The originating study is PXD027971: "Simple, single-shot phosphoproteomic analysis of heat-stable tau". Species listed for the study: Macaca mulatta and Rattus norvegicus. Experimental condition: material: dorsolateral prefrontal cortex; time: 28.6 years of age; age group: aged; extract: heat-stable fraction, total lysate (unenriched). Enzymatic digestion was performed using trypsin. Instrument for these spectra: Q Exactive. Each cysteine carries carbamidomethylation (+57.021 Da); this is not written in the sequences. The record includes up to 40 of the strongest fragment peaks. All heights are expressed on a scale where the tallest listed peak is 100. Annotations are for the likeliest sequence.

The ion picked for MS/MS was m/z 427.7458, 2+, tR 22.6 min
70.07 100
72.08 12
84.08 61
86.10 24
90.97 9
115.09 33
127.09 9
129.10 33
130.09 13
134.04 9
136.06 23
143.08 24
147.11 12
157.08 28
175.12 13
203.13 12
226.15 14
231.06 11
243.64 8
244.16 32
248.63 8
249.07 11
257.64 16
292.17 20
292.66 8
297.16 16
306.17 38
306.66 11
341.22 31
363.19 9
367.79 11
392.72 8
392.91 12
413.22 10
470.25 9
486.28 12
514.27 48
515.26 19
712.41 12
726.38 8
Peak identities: 147.11 (y1), 244.16 (y2), 341.22 (y3), 712.41 (y6), 143.08 (b2), 413.22 (b4), 514.27 (b5), 257.64 (b5(2+)), 306.17 (b6(2+)), 129.10 (y1-18), 130.09 (y1-17), 226.15 (y2-18), 248.63 (b5-18(2+)), 297.16 (b6-18(2+)), 115.09 (a2), 486.28 (a5), 70.07 (imm P), 84.08 (imm K-17)
Candidates, best first: {"AANRTPPK": "confident, 99%"}
Modified residues: none; Chemical formula: C36H63N13O11; Precursor error: +0.1 ppm; Backbone bonds with an ion: 5 of 7; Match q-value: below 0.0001; Neutral mass: 853.477 Da; Stretches of unproven order: N3-R4